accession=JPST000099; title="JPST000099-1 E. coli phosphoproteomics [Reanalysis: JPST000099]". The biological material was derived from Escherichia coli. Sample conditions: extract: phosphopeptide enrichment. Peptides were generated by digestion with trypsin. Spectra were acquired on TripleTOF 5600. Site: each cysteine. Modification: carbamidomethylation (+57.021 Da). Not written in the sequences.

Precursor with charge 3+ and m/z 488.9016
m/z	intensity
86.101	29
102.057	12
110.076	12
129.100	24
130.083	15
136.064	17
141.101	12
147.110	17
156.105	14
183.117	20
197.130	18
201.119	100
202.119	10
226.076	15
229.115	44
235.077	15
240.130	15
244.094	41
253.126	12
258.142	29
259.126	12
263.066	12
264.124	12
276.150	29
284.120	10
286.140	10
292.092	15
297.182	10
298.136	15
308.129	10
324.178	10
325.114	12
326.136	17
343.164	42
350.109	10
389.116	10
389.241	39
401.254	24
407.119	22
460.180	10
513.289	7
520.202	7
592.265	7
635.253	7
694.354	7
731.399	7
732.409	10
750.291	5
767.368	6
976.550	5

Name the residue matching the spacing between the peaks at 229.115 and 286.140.
Peak-to-peak difference 57.025; matches glycine (G), residue mass 57.021.

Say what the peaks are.
y1 147.11, y3 389.24, y6 731.40, b2 229.12, b3 286.14, b5 520.20, y1-H2O 129.10, y2-NH3 259.13, a2 201.12, a3 258.14, int. GSM(ox) 292.09, int. GSM(ox)D 407.12

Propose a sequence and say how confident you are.
1. DLGSM(ox)DVNEVIEK (confidence 0.99)

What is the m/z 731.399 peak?
The signal at m/z 731.399 is annotated y6: the last 6 residues (NEVIEK), charge 1+.

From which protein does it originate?
Threonine--tRNA ligase (thrS, Q8XE27), residues 615 to 627.

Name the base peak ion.
m/z 201.119, ion a2, the first 2 residues (DL), charge 1+, minus CO.

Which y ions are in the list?
y1, y3 and y6.